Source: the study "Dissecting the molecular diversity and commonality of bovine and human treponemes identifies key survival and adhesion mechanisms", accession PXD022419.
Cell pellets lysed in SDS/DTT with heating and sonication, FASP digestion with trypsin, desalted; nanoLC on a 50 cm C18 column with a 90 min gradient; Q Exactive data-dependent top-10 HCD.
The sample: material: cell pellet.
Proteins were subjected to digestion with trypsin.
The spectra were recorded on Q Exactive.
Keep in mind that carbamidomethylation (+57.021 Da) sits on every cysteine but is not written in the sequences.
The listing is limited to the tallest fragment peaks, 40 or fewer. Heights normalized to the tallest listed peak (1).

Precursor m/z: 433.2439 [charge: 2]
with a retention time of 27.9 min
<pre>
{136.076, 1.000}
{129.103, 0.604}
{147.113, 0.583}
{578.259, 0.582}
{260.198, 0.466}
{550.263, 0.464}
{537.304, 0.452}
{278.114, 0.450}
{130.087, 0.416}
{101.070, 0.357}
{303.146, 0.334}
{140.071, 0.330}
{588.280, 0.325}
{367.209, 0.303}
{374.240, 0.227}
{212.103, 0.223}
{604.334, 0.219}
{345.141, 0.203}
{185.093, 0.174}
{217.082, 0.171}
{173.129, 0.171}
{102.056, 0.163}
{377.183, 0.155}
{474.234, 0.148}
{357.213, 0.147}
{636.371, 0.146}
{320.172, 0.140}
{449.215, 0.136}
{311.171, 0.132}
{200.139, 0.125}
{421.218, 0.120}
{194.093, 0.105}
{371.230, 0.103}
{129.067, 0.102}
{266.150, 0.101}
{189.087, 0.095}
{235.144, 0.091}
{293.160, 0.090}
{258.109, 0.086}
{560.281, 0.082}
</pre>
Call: QTVYNLK (confidence 0.99)
Mods: none
Formula: C39H64N10O12
Precursor error: +3.2 ppm
Matched intensity: 56%
Bond coverage: 5 of 6
Residues the ladder does not order: Q1-T2
Explained peaks: 136.076 -> imm Y, 129.103 -> y_1-H2O, 147.113 -> y_1, 260.198 -> y_2, 537.304 -> y_4, 278.114 -> internal YN, 130.087 -> y_1-NH3, 101.070 -> a_1, 588.280 -> b_5-H2O, 374.240 -> y_3, 212.103 -> b_2-H2O, 377.183 -> internal VYN, 474.234 -> b_4-H2O, 357.213 -> y_3-NH3, 636.371 -> y_5, 311.171 -> b_3-H2O